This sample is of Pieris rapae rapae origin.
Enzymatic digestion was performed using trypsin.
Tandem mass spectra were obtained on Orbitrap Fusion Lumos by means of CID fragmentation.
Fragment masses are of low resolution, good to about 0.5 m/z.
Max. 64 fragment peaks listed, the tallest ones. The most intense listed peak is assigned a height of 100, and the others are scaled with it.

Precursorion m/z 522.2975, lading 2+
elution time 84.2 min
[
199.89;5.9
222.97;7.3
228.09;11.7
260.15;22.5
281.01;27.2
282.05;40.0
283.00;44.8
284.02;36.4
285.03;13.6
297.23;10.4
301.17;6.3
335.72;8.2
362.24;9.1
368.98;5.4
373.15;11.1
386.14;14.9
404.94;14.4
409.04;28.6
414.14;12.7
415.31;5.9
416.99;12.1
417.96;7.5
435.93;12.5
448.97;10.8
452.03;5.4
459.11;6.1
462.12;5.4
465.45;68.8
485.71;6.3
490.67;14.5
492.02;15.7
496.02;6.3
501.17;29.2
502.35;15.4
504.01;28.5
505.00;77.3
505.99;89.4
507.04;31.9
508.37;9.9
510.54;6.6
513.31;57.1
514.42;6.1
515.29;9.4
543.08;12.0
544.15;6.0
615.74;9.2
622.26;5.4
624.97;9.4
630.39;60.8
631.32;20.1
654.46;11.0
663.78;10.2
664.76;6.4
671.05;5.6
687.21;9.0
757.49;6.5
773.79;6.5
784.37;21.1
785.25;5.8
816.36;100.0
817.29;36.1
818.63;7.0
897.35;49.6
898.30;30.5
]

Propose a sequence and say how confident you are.
GGIWEQLLK
Confidence: firm

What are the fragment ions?
816.36 is y_6, 465.45 is y_7++, 630.39 is y_5, 513.31 is p-H2O++, 897.35 is b_8, 817.29 is y_6 iso1, 898.30 is b_8 iso1, 501.17 is y_4, 260.15 is y_2, 784.37 is b_7, 631.32 is y_5 iso1, 414.14 is b_4, 543.08 is b_5, 228.09 is b_3, 373.15 is y_3, 785.25 is b_7 iso1

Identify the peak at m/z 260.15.
The identity of the m/z 260.15 peak is y_2: the last 2 residues (LK), charge 1+.

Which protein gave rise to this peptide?
Uncharacterized protein (PIBRA_LOCUS14306, A0A9P0U064, Pieris brassicae), residues 304 to 312; the same sequence is also encoded elsewhere (other genes: 2).